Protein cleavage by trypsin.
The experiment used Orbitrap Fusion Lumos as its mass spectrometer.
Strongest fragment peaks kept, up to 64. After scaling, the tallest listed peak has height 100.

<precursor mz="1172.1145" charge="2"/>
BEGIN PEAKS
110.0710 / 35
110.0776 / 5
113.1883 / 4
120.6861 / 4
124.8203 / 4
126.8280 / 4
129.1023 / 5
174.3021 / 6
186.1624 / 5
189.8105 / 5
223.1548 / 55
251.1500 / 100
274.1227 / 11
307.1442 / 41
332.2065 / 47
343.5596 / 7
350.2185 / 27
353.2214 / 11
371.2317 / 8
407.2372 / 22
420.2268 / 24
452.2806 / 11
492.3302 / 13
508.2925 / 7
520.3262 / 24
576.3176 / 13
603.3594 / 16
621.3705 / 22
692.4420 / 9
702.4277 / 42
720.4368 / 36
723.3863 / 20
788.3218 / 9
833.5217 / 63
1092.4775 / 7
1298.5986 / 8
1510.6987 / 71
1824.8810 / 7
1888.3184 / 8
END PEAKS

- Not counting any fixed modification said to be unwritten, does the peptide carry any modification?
  Affirmative: carbamidomethylation on C15 and carbamidomethylation on C21.

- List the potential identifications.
  HLVGLTVIPDSTAGC[+57.0215]VFGVIC[+57.0215]K (prob. 99%)

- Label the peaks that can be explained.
  251.1500,b2
1510.6987,y14
833.5217,b8
223.1548,a2
332.2065,b3-H2O
702.4277,b7-H2O
307.1442,y2
720.4368,b7
110.0710,imm H
350.2185,b3
420.2268,y3
520.3262,b5
407.2372,b4
621.3705,b6
723.3863,y6
603.3594,b6-H2O
492.3302,a5
576.3176,y5
274.1227,int IC[+57.0215]
692.4420,a7
129.1023,y1-H2O

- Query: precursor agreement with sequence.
  The calculated m/z comes out at 1172.1136, for an error of +0.8 ppm.

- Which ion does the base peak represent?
  It is b2 at m/z 251.1500: the first 2 residues (HL), charge 1+.

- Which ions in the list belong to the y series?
  y2, y3, y5, y6 and y14.

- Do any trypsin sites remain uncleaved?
  Missed cleavages: none.